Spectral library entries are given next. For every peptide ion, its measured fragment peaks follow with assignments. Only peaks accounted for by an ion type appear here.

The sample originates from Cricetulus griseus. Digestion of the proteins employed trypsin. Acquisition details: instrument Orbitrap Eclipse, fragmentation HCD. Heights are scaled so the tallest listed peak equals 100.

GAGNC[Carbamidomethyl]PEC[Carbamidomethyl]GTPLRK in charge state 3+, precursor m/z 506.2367
    159.077; I=7 int(GT)
    172.071; I=18 int(GN)
    183.149; I=32 int(PL-CO)
    199.107; I=9 int(TP)
    211.144; I=12 int(PL)
    227.102; I=12 int(PE)
    257.179; I=10 y4(2+)
    300.130; I=11 b4
    303.214; I=6 y2
    332.101; I=14 int(GNC[Carbamidomethyl])
    387.133; I=14 int(C[Carbamidomethyl]PE)
    416.233; I=7 y7(2+)
    443.133; I=6 b5-NH3
    480.752; I=11 y8(2+)
    513.349; I=59 y4
    520.269; I=14 y9-H2O(2+)
    529.275; I=100 y9(2+)
    600.780; I=15 y10-NH3(2+)
    609.291; I=51 y10(2+)
    614.399; I=6 y5
    666.316; I=10 y11(2+)
    671.417; I=23 y6
    686.314; I=15 y12-NH3(2+)
    694.822; I=38 y12(2+)
    814.421; I=6 y7-NH3
    831.445; I=33 y7
    960.496; I=10 y8
    1057.544; I=34 y9
Probability correct: 0.99

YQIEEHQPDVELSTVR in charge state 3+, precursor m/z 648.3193
    175.119; I=10 y1
    201.123; I=5 int(LS)
    213.087; I=5 int(PD)
    249.098; I=4 int(EH-H2O)
    266.125; I=9 int(HQ)
    267.108; I=6 int(EH)
    275.102; I=13 b2-NH3
    292.129; I=51 b2
    375.235; I=5 y3
    395.168; I=7 int(EHQ)
    396.152; I=5 int(EEH)
    462.271; I=16 y4
    508.270; I=7 y9(2+)
    509.237; I=10 int(IEEH)
    524.208; I=8 int(EEHQ)
    563.303; I=4 y10-H2O(2+)
    570.749; I=6 b9(2+)
    575.348; I=21 y5
    640.833; I=13 y11(2+)
    696.352; I=4 y12-H2O(2+)
    704.391; I=25 y6
    760.874; I=4 y13-H2O(2+)
    761.362; I=6 y13-NH3(2+)
    769.877; I=17 y13(2+)
    800.359; I=4 b6
    803.465; I=13 y7
    817.914; I=7 y14-NH3(2+)
    826.416; I=65 y14(2+)
    881.437; I=6 y15-H2O(2+)
    881.928; I=20 y15-NH3(2+)
    890.442; I=5 y15(2+)
    890.948; I=7 y15(2+) 13C
    918.487; I=7 y8
    1015.538; I=100 y9
    1126.573; I=5 y10-NH3
    1143.599; I=15 y10
Probability correct: 0.99

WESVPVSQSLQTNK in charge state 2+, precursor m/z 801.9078
    159.092; I=19 Imm-W
    169.133; I=3 int(VP-CO)
    197.129; I=3 int(VP)
    242.150; I=2 int(LQ)
    261.157; I=2 y2
    284.159; I=2 int(SVP)
    288.133; I=7 a2
    316.128; I=23 b2
    362.204; I=3 y3
    385.150; I=24 b3-H2O
    403.160; I=21 b3
    412.217; I=2 int(PVSQ)
    474.235; I=5 a4
    484.218; I=10 b4-H2O
    490.263; I=5 y4
    502.227; I=2 b4
    542.291; I=2 y10-H2O(2+)
    551.296; I=12 y10(2+)
    603.348; I=3 y5
    690.378; I=5 y6
    785.376; I=2 b7
    905.464; I=12 y8
    1004.530; I=4 y9
    1083.582; I=4 y10-H2O
    1084.570; I=6 y10-NH3
    1101.587; I=100 y10
    1200.666; I=5 y11
    1287.686; I=17 y12
Probability correct: 0.99

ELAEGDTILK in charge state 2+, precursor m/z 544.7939
    129.102; I=15 y1-H2O
    130.086; I=12 y1-NH3
    147.113; I=26 y1
    173.092; I=21 int(AE-CO)
    199.180; I=18 int(IL-CO)
    201.086; I=35 int(AE)
    215.139; I=100 a2
    225.124; I=11 b2-H2O
    227.176; I=9 int(IL)
    243.133; I=25 b2
    260.197; I=19 y2
    296.158; I=10 b3-H2O
    373.283; I=7 y3
    474.330; I=9 y4
    646.374; I=77 y6
    757.405; I=20 y7-H2O
    775.417; I=47 y7
    846.455; I=91 y8
Probability correct: 0.99

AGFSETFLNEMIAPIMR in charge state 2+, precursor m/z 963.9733
    175.119; I=13 y1
    199.070; I=6 int(SE-H2O)
    217.080; I=6 int(SE)
    276.135; I=14 b3
    306.159; I=12 y2
    318.131; I=10 int(SET)
    345.155; I=8 b4-H2O
    363.167; I=9 b4
    474.198; I=8 b5-H2O
    516.294; I=89 y4
    575.245; I=22 b6-H2O
    587.333; I=90 y5
    593.255; I=10 b6
    700.419; I=37 y6
    722.320; I=16 b7-H2O
    740.328; I=8 b7
    831.456; I=48 y7
    835.400; I=9 b8-H2O
    853.412; I=8 b8
    960.497; I=39 y8
    1074.541; I=100 y9
    1096.486; I=11 b10
    1170.616; I=6 y10-NH3
    1187.626; I=80 y10
    1334.692; I=64 y11
    1435.745; I=47 y12
    1436.752; I=48 y12 13C
    1564.791; I=15 y13
    1651.812; I=8 y14
Probability correct: 0.99

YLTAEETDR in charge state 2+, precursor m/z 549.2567
    136.075; I=59 Imm-Y
    145.097; I=5 int(TA-CO)
    158.092; I=3 y1-NH3
    173.092; I=6 int(TA)
    175.118; I=15 y1
    201.087; I=5 int(AE)
    249.159; I=61 a2
    277.154; I=19 b2
    360.192; I=3 b3-H2O
    378.203; I=4 b3
    391.191; I=4 y3
    402.186; I=2 y7-H2O(2+)
    458.723; I=4 y8-H2O(2+)
    520.243; I=9 y4
    540.259; I=11 p-H2O(2+)
    649.280; I=22 y5
    720.316; I=26 y6
    803.360; I=4 y7-H2O
    821.362; I=100 y7
    934.456; I=10 y8
Probability correct: 0.99